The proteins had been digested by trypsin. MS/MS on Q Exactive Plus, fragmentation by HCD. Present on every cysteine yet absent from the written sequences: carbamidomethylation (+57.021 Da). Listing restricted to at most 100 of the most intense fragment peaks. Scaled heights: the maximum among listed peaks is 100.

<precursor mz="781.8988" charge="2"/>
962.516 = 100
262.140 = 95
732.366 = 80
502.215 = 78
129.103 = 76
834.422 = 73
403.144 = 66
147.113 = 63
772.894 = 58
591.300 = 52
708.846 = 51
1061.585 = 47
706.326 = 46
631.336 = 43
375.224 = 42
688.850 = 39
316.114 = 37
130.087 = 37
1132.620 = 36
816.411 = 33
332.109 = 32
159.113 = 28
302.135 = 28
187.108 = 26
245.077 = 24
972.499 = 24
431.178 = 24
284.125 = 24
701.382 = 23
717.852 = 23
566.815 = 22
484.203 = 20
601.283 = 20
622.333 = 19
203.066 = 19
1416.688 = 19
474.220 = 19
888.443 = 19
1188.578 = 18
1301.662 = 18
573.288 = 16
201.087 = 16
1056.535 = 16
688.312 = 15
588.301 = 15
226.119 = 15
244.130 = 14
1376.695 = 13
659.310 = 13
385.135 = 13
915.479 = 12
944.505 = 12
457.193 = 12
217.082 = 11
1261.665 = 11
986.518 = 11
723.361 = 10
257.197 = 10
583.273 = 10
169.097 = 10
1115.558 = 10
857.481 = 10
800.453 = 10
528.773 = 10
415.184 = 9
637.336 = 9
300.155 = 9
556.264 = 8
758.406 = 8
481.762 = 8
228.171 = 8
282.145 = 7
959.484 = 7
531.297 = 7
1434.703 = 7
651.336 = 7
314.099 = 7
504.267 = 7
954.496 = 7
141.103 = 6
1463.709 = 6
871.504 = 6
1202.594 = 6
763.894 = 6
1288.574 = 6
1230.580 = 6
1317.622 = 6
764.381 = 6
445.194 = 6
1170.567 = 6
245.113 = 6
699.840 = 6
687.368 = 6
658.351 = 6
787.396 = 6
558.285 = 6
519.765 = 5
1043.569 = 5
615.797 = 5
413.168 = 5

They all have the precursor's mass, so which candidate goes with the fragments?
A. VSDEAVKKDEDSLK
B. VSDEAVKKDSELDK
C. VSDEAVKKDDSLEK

B, i.e. VSDEAVKKDSELDK.

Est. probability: 99%
Labelled peaks:
m/z 129.10: y1-H2O
m/z 130.09: y1-NH3
m/z 147.11: y1
m/z 159.11: a2
m/z 169.10: b2-H2O
m/z 187.11: b2
m/z 201.09: internal EA
m/z 203.07: internal SD
m/z 217.08: internal SE
m/z 228.17: internal VK
m/z 244.13: y2-H2O
m/z 245.08: internal DE
m/z 245.11: y2-NH3
m/z 257.20: internal KK
m/z 262.14: y2
m/z 282.15: internal EAV-H2O
m/z 284.13: b3-H2O
m/z 300.16: internal EAV
m/z 302.14: b3
m/z 314.10: internal SDE-H2O
m/z 316.11: internal DEA
m/z 332.11: internal SDE
m/z 375.22: y3
m/z 403.14: internal SDEA
m/z 413.17: b4-H2O
m/z 415.18: internal DEAV
m/z 431.18: b4
m/z 445.19: internal DSEL
m/z 474.22: a5
m/z 481.76: y8²⁺
m/z 484.20: b5-H2O
m/z 502.22: b5
m/z 504.27: y4
m/z 531.30: y9²⁺
m/z 566.82: y10²⁺
m/z 573.29: y5-H2O
m/z 583.27: b6-H2O
m/z 591.30: y5
m/z 601.28: b6
m/z 622.33: y11-H2O²⁺
m/z 631.34: y11²⁺
m/z 651.34: b12²⁺
m/z 688.31: y6-H2O
m/z 688.85: y12²⁺
m/z 699.84: b13-H2O²⁺
m/z 706.33: y6
m/z 708.85: b13²⁺
m/z 723.36: y13-H2O²⁺
m/z 732.37: y13²⁺
m/z 772.89: parent-H2O²⁺
m/z 816.41: y7-H2O
m/z 834.42: y7
m/z 857.48: b8
m/z 944.51: y8-H2O
m/z 954.50: b9-H2O
m/z 962.52: y8
m/z 972.50: b9
m/z 1043.57: y9-H2O
m/z 1061.59: y9
m/z 1132.62: y10
m/z 1170.57: b11-H2O
m/z 1188.58: b11
m/z 1261.67: y11
m/z 1301.66: b12
m/z 1376.70: y12
m/z 1416.69: b13